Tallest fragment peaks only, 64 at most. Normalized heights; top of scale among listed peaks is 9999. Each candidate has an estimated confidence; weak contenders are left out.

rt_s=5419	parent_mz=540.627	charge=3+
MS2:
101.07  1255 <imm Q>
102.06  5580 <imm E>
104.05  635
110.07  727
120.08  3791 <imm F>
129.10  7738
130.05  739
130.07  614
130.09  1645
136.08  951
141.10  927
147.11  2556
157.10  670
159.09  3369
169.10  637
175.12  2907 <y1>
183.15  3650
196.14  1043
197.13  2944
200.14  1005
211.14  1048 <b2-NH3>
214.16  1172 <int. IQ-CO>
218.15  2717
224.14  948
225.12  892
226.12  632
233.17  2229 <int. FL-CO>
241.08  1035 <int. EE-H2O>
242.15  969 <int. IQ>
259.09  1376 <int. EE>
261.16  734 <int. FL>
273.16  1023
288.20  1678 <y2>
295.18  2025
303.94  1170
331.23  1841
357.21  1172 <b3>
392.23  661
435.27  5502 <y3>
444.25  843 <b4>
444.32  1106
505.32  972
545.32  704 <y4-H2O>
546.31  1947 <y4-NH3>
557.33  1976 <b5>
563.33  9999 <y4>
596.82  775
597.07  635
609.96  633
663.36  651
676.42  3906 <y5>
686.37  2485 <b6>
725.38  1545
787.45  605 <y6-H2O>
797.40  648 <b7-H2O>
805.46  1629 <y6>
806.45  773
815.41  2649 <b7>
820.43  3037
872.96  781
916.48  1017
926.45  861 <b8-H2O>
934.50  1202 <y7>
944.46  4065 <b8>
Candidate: KVESLEEEIQFLR, probability 0.99
Formula: C72H118N18O24 | Theoretical neutral mass: 1618.8566 Da | Explained intensity: 54% | Bonds covered: 10 of 12 | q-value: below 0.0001 | From protein: Glial fibrillary acidic protein (Gfap, P03995) | Position in protein: 186-198 | Organism: Mus musculus | Order not shown by the fragments: K1-E3

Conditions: Source organism: Mus musculus. The sample: genotype: wild type; health: healthy. Proteins were subjected to digestion with trypsin. Tandem mass spectra were obtained on Q Exactive HF-X by means of HCD fragmentation.